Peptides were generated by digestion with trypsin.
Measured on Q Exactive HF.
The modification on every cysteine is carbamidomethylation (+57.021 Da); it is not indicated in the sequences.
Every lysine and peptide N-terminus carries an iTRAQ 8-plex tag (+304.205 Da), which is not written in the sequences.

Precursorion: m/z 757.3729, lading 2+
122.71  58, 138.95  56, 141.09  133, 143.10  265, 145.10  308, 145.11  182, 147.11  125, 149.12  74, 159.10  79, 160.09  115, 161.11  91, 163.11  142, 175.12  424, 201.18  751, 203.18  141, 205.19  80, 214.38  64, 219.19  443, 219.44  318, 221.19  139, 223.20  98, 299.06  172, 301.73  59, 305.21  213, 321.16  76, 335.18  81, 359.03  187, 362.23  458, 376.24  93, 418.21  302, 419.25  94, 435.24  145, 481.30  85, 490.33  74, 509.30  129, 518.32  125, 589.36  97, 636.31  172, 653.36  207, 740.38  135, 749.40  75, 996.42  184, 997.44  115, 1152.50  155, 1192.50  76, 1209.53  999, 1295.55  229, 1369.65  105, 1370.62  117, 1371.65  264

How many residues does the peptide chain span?
The peptide is 11 residues long.

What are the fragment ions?
175.12 (y1) | 305.21 (cleaved tag) | 321.16 (y2-NH3) | 362.23 (b1) | 418.21 (y3-NH3) | 419.25 (b2) | 435.24 (y3) | 490.33 (a3) | 518.32 (b3) | 589.36 (b4) | 636.31 (y5) | 749.40 (b5) | 996.42 (y8) | 1152.50 (y10)

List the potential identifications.
GGVACENSPYR (confident, 99%)

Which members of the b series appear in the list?
b1, b2, b3, b4 and b5.

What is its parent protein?
Putative filamin-A isoform X3 (C7M84_021887, A0A423U897), residues 601 to 611.

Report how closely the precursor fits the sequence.
By calculation the m/z is 757.3722, which means an error of +1.0 ppm.

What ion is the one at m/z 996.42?
m/z: 996.42 | Ion: y8 | Description: the last 8 residues (ACENSPYR), charge 1+